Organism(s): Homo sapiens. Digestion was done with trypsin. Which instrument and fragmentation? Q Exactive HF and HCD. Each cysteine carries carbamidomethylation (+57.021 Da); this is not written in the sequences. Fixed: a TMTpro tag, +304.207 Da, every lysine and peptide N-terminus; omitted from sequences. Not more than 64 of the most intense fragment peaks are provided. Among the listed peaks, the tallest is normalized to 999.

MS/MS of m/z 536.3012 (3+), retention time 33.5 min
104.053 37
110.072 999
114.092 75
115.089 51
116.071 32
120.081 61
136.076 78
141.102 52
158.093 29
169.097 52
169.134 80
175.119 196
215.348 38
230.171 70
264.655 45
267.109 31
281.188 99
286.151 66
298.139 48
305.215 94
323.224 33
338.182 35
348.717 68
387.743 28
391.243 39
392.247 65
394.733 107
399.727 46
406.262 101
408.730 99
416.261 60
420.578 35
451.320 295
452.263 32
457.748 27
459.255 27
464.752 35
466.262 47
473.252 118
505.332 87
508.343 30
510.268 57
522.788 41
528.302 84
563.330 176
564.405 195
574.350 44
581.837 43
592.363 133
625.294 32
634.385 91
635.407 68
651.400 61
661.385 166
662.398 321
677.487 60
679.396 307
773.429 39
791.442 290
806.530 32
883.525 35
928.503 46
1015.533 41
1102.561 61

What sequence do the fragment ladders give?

Precursor m/z = 536.3012, charge = 3+, neutral mass = 1605.882 Da.

In the y series, reading runs from the C-terminus and begins at water plus a proton (19.018):
y1 175.119: +156.101 = R
y3 416.261: +241.142 = perhaps L/I + Q (order unknown)
y4 563.330: +147.069 = F
y5 662.398: +99.068 = V
y6 791.442: +129.044 = E
y7 928.503: +137.061 = H
y8 1015.533: +87.030 = S
y9 1102.561: +87.028 = S
Last y ion to MH+: 504.33 = perhaps L/I + S, or T + V, after taking off the terminal +304.21 (order unknown)

In the b series, reading runs from the N-terminus and begins at a proton (1.007):
b1 406.262: +405.255 = T with the terminal +304.21
b2 505.332: +99.070 = V
b3 592.363: +87.031 = S
b4 679.396: +87.033 = S

Sequence with mass gaps: TVSSHEVF<241.142>R.

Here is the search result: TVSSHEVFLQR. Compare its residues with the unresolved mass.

The gap of 241.142 is LQ, calculated 241.143.
The peptide's calculated mass is 1605.880 Da.

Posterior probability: 0.99
Marked peaks: 110.072 [H immonium]; 120.081 [F immonium]; 158.093 [y1-NH3]; 175.119 [y1]; 267.109 [HE internal]; 286.151 [y2-NH3]; 305.215 [tag ion]; 399.727 [b5-H2O++]; 406.262 [b1]; 408.730 [b5++]; 416.261 [y3]; 464.752 [y7++]; 473.252 [b6++]; 505.332 [b2]; 522.788 [b7++]; 563.330 [y4]; 574.350 [b3-H2O]; 592.363 [b3]; 651.400 [a4]; 661.385 [b4-H2O]; 662.398 [y5]; 679.396 [b4]; 773.429 [y6-H2O]; 791.442 [y6]; 928.503 [y7]; 1015.533 [y8]; 1102.561 [y9]